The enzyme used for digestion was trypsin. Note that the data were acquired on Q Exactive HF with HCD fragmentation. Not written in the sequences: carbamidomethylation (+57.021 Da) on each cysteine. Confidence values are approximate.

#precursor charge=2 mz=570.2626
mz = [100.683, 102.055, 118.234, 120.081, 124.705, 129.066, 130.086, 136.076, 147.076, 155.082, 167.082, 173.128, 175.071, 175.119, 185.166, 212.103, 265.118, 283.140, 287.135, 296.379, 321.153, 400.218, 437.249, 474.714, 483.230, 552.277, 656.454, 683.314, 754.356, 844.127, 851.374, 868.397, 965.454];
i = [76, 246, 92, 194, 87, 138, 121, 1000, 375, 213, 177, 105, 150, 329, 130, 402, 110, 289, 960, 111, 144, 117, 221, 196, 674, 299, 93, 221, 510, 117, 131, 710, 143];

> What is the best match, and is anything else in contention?
- SSPNAMDYVR | 0.99

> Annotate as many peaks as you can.
136.076 is immonium Y | 147.076 is a2 | 175.071 is b2 | 175.119 is y1 | 212.103 is PN internal | 283.140 is PNA internal | 437.249 is y3 | 474.714 is y8-NH3++ | 483.230 is y8++ | 552.277 is y4 | 683.314 is y5 | 754.356 is y6 | 851.374 is y7-NH3 | 868.397 is y7 | 965.454 is y8

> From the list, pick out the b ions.
b2.